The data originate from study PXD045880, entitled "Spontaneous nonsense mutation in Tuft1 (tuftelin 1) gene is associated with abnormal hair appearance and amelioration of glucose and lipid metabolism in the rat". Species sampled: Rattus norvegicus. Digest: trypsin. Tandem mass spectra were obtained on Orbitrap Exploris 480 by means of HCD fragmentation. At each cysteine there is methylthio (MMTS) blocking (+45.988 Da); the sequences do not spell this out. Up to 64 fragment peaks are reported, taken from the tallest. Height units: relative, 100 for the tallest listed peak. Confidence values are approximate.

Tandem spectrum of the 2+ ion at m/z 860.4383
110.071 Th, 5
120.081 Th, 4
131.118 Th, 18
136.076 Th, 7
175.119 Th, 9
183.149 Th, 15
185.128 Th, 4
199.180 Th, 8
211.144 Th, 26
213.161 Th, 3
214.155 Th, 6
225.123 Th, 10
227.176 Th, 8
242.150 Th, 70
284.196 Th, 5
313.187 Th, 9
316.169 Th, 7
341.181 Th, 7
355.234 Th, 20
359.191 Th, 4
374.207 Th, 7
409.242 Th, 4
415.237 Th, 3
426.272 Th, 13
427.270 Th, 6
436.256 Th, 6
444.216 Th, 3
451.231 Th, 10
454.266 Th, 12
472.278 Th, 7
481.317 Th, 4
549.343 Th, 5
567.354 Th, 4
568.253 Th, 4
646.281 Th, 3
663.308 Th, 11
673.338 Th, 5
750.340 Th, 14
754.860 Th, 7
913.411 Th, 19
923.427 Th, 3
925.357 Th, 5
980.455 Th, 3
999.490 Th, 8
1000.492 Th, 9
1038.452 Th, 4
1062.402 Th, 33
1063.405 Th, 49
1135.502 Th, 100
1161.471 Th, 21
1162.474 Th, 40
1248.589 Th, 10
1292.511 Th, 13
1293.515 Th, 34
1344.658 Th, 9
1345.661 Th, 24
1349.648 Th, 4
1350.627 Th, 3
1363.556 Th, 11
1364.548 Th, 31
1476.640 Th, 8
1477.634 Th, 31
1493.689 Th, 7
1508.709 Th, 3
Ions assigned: 175.12 -> y1; 199.18 -> a2; 227.18 -> b2; 284.20 -> b3; 359.19 -> internal LGST; 454.27 -> b5-H2O; 472.28 -> b5; 567.35 -> b6-H2O; 568.25 -> y9²⁺; 925.36 -> y7; 1038.45 -> y8; 1135.50 -> y9; 1248.59 -> y10; 1349.65 -> y11; 1493.69 -> y13
Sequence: LLGSTIPLCSAQWER
Confidence: confident, 99%
Modifications: only the fixed ones; Chemical formula: C75H122N20O22S2; Precursor mass error: +7.9 ppm; Matched intensity: 22%; Bond coverage: 8 of 14; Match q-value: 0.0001; Source protein: Carnitine O-palmitoyltransferase 1, liver isoform (Cpt1a, P32198); Location: 296-310; Order not shown by the fragments: C9-E14
Probable second peptide in the scan: LQLAMVCYSPDFER, 2+, precursor 859.39. Ions: 242.15 -> b2; 355.23 -> b3; 426.27 -> b4; 451.23 -> y3; 663.31 -> y5; 750.34 -> y6; 913.41 -> y7; 1062.40 -> y8; 1161.47 -> y9; 1292.51 -> y10; 1363.56 -> y11; 1476.64 -> y12